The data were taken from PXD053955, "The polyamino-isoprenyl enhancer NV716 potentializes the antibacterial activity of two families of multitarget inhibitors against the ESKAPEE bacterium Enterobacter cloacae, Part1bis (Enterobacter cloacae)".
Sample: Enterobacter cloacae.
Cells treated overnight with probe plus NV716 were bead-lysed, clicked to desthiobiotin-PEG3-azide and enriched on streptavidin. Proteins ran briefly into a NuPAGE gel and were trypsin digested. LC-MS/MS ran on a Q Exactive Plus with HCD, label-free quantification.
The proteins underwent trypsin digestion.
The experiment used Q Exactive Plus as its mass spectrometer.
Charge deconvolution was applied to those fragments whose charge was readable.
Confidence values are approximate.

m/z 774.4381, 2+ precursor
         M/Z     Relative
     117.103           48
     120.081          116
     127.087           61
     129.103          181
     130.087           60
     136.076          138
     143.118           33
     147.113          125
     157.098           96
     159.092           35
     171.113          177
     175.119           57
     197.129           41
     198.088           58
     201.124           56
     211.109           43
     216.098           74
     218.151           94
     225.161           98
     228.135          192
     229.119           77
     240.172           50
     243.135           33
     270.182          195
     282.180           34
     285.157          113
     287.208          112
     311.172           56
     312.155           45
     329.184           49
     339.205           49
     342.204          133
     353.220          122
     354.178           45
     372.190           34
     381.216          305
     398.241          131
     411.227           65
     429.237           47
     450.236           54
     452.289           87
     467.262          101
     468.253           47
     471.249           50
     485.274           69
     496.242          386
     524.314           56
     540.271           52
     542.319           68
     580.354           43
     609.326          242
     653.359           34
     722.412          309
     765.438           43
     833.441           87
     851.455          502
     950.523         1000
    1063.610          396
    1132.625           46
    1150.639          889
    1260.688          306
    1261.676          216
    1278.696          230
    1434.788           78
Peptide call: LGVQSIVELIDYAK, probability 99%
Mods: none
Calculated monoisotopic mass: 1546.8607 Da
Matched intensity: 84%
Bonds covered: 13 of 13
Precursor neutral mass: 1546.862 Da
Order taken from the database: none
Peak identities: 147.113 = y1, 218.151 = y2, 381.216 = y3, 496.242 = y4, 609.326 = y5, 722.412 = y6, 851.455 = y7, 950.523 = y8, 1063.610 = y9, 1150.639 = y10, 1278.696 = y11, 1434.788 = y13, 171.113 = b2, 270.182 = b3, 398.241 = b4, 485.274 = b5, 129.103 = y1-H2O, 130.087 = y1-NH3, 201.124 = y2-NH3, 833.441 = y7-H2O, 1132.625 = y10-H2O, 1260.688 = y11-H2O, 1261.676 = y11-NH3, 467.262 = b5-H2O, 580.354 = b6-H2O, 143.118 = a2, 765.438 = precursor-H2O++, 157.098 = int GV, 198.088 = int QS-H2O, 211.109 = int VE-H2O, 216.098 = int QS, 228.135 = int VQ, 229.119 = int VE, 243.135 = int EL, 285.157 = int GVQ, 311.172 = int QSI-H2O, 329.184 = int QSI, 342.204 = int IVE, 372.190 = int GVQS, 429.237 = int SIVE, 471.249 = int ELID, 136.076 = Y immonium